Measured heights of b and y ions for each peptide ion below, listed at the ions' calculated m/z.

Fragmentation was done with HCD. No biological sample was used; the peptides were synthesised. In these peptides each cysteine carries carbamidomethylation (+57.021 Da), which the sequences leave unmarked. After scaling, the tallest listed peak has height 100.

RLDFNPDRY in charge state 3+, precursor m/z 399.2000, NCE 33
```text
{182.081, 6} y1
{270.192, 8} b2
{275.635, 18} y4(2+)
{338.182, 19} y2
{385.219, 100} b3
{453.209, 17} y3
{520.246, 1} y8(2+)
{532.288, 26} b4
{550.262, 57} y4
{646.331, 9} b5
{664.305, 2} y5
```

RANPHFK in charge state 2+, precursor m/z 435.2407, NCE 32
```text
{147.113, 70} y1
{288.654, 72} b5(2+)
{294.181, 57} y2
{342.188, 29} b3
{362.188, 20} b6(2+)
{439.241, 30} b4
{528.293, 14} y4
{576.300, 100} b5
{723.369, 18} b6
```

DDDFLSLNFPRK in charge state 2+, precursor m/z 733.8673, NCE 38
```text
{147.113, 1} y1
{231.061, 39} b2
{303.214, 2} y2
{346.088, 100} b3
{387.735, 1} y6(2+)
{400.267, 19} y3
{431.251, 2} y7(2+)
{487.793, 1} y8(2+)
{493.157, 9} b4
{547.335, 12} y4
{561.327, 1} y9(2+)
{606.241, 2} b5
{661.378, 25} y5
{693.273, 1} b6
{774.462, 22} y6
{861.494, 82} y7
{974.578, 36} y8
{1121.647, 6} y9
{1236.674, 3} y10
```

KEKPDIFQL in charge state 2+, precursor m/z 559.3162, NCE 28
```text
{132.102, 19} y1
{242.150, 42} b4(2+)
{258.145, 10} b2
{260.160, 43} y2
{299.663, 2} b5(2+)
{356.205, 5} b6(2+)
{386.240, 27} b3
{407.229, 30} y3
{429.740, 28} b7(2+)
{493.769, 74} b8(2+)
{520.313, 2} y4
{598.320, 18} b5
{711.404, 57} b6
{732.393, 21} y6
{858.472, 100} b7
{860.488, 13} y7
{986.531, 23} b8
{989.530, 20} y8
```

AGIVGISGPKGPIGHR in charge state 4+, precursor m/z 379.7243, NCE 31
```text
{129.066, 7} b2
{175.119, 24} y1
{242.150, 11} b3
{312.178, 4} y2
{341.218, 4} b4
{369.199, 18} y3
{382.730, 3} y7(2+)
{431.256, 13} y8(2+)
{459.767, 23} y9(2+)
{482.283, 5} y4
{482.284, 5} y15(3+)
{503.283, 100} y10(2+)
{559.825, 12} y11(2+)
{579.336, 16} y5
{588.336, 94} y12(2+)
{636.358, 31} y6
{637.870, 34} y13(2+)
{861.505, 3} y8
{918.527, 3} y9
{1005.559, 4} y10
```

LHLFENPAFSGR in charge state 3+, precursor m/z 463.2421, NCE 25
```text
{175.119, 2} y1
{232.140, 3} y2
{233.624, 3} y4(2+)
{251.150, 8} b2
{317.669, 34} y6(2+)
{319.172, 18} y3
{320.676, 1} b5(2+)
{364.234, 8} b3
{374.690, 1} y7(2+)
{377.698, 8} b6(2+)
{426.224, 7} b7(2+)
{461.743, 2} b8(2+)
{466.241, 100} y4
{511.303, 5} b4
{535.277, 1} b9(2+)
{537.278, 20} y5
{634.331, 12} y6
{640.345, 8} b5
{748.374, 1} y7
{754.388, 53} b6
{851.441, 1} b7
{922.478, 2} b8
```

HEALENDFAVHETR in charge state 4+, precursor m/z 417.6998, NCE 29
```text
{175.119, 10} y1
{267.109, 46} b2
{271.638, 38} y4(2+)
{276.167, 29} y2
{290.640, 2} b5(2+)
{321.172, 27} y5(2+)
{338.146, 100} b3
{356.690, 43} y6(2+)
{405.209, 30} y3
{430.225, 39} y7(2+)
{451.230, 83} b4
{487.738, 22} y8(2+)
{542.268, 83} y4
{544.760, 18} y9(2+)
{580.273, 25} b5
{609.281, 3} y10(2+)
{641.337, 40} y5
{694.315, 5} b6
{712.374, 34} y6
{809.342, 5} b7
{859.442, 5} y7
{974.469, 2} y8
```

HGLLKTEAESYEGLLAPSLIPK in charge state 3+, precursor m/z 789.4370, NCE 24
```text
{147.113, 6} y1
{195.088, 6} b2
{244.166, 100} y2
{308.172, 6} b3
{327.713, 6} y6(2+)
{357.250, 9} y3
{421.256, 16} b4
{425.743, 3} b8(2+)
{490.264, 16} b9(2+)
{533.780, 17} b10(2+)
{615.312, 29} b11(2+)
{654.419, 100} y6
{679.833, 53} b12(2+)
{708.344, 92} b13(2+)
{725.456, 99} y7
{764.886, 82} b14(2+)
{779.441, 4} b7
{821.428, 52} b15(2+)
{838.540, 85} y8
{850.478, 6} b8
{856.946, 55} b16(2+)
{948.989, 4} b18(2+)
{951.624, 16} y9
{979.521, 19} b9
{1005.531, 10} b19(2+)
{1008.645, 60} y10
{1062.073, 24} b20(2+)
{1066.553, 6} b10
{1115.122, 4} y21(2+)
{1137.688, 23} y11
{1229.616, 6} b11
{1300.751, 7} y12
{1358.659, 5} b12
{1387.783, 7} y13
{1415.680, 5} b13
{1528.764, 3} b14
```

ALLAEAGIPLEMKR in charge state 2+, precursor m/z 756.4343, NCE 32
```text
{175.119, 24} y1
{185.128, 37} b2
{298.213, 28} b3
{369.250, 8} b4
{434.254, 5} y3
{626.351, 8} b7
{773.434, 100} y6
{886.518, 12} y7
{943.539, 47} y8
{1014.576, 47} y9
{1143.619, 34} y10
{1214.656, 32} y11
{1327.740, 8} y12
```

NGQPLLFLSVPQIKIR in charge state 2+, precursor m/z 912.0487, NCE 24
```text
{175.119, 2} y1
{300.130, 30} b3
{416.298, 5} y3
{510.267, 6} b5
{623.351, 18} b6
{754.493, 45} y6
{762.487, 100} y13(2+)
{770.420, 11} b7
{826.517, 6} y14(2+)
{853.562, 10} y7
{855.027, 6} y15(2+)
{940.594, 34} y8
{970.536, 2} b9
{1053.678, 29} y9
{1069.604, 6} b10
{1200.746, 38} y10
{1313.830, 9} y11
{1523.967, 18} y13
```

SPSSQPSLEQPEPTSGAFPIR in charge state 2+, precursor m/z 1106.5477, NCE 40
```text
{175.119, 65} y1
{185.092, 76} b2
{272.124, 20} b3
{385.256, 36} y3
{487.215, 23} b5
{945.515, 100} y9
{1171.611, 98} y11
{1299.669, 23} y12
{1428.712, 29} y13
{1725.881, 48} y16
```

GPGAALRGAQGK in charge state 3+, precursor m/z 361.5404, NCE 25
```text
{147.113, 4} y1
{155.081, 11} b2
{204.134, 6} y2
{400.741, 7} y8(2+)
{436.259, 9} y9(2+)
{464.770, 100} y10(2+)
{468.754, 3} b11(2+)
{513.296, 4} y11(2+)
```

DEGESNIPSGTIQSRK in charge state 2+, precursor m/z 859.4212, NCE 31
```text
{147.113, 1} y1
{245.077, 3} b2
{302.098, 3} b3
{303.214, 1} y2
{390.246, 2} y3
{431.141, 6} b4
{487.275, 3} y9(2+)
{518.173, 2} b5
{518.305, 3} y4
{543.817, 2} y10(2+)
{600.838, 1} y11(2+)
{631.389, 2} y5
{632.216, 8} b6
{644.354, 6} y12(2+)
{708.876, 1} y13(2+)
{732.436, 1} y6
{737.386, 7} y14(2+)
{745.300, 17} b7
{789.458, 3} y7
{801.908, 8} y15(2+)
{876.490, 4} y8
{973.543, 100} y9
{1086.627, 7} y10
{1200.670, 3} y11
{1287.702, 4} y12
```

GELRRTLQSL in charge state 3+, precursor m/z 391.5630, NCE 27
```text
{132.102, 39} y1
{187.071, 3} b2
{219.134, 18} y2
{306.682, 2} b5(2+)
{357.206, 9} b6(2+)
{413.748, 35} b7(2+)
{456.257, 3} b4
{477.778, 100} b8(2+)
{493.809, 3} y8(2+)
{521.294, 81} b9(2+)
{826.489, 1} b7
```